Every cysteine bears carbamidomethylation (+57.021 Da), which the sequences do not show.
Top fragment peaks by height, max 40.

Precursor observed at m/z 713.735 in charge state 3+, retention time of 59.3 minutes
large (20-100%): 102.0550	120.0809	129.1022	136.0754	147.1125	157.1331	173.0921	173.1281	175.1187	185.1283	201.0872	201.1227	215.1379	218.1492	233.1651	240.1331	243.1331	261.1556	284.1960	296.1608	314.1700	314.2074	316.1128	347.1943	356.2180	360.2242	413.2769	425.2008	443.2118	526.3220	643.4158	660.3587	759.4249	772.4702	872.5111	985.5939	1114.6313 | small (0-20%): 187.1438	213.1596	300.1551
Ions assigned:
- 102.0550: immonium E
- 129.1022: y1-H2O
- 147.1125: y1
- 173.1281: a2
- 201.1227: b2
- 261.1556: y2
- 284.1960: internal GLI
- 296.1608: internal EAL-H2O
- 300.1551: internal VAE
- 314.1700: internal EAL
- 314.2074: b3
- 316.1128: internal AED
- 360.2242: y3
- 413.2769: b4
- 643.4158: y6
Proposed peptide: SLLVVAEDVEGEALAGLIVNK (fairly high, 90%)
Theoretical neutral mass: 2138.1835 Da
Matched intensity: 42%
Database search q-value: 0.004
Precursor neutral mass: 2138.183 Da
Stretches of unproven order: S1-L2, V5-A15, G16-I18

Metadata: Sample details: organism: Homo sapiens; material: dental calculus; extract: EDTA demineralization, FASP tryptic digest. The proteins underwent trypsin digestion. The spectra were recorded on Q Exactive HF.